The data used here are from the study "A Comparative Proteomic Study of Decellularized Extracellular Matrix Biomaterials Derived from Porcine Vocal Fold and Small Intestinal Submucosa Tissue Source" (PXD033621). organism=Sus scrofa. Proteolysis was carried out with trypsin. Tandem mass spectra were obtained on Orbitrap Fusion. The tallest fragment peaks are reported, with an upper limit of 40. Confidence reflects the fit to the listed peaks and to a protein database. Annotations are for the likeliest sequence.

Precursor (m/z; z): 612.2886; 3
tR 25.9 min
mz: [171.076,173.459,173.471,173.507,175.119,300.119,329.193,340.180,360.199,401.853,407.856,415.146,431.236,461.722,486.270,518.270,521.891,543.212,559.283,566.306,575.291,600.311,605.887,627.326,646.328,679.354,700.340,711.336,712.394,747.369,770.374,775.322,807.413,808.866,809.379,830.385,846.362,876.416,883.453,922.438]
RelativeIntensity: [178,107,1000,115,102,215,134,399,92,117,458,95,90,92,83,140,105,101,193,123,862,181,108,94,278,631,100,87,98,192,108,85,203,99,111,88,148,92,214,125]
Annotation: y1 175.119; y3 360.199; y4 431.236; y5 518.270; y6 575.291; y7 646.328; y8 747.369; y9 876.416
Best hit: AGNSLAASSAEETAGSAQGR - fairly confident, 90%
Mods: none
Elemental formula: C71H119N25O32
Calculated monoisotopic mass: 1833.8453 Da
Explained intensity: 24%
Bond coverage: 8 of 19
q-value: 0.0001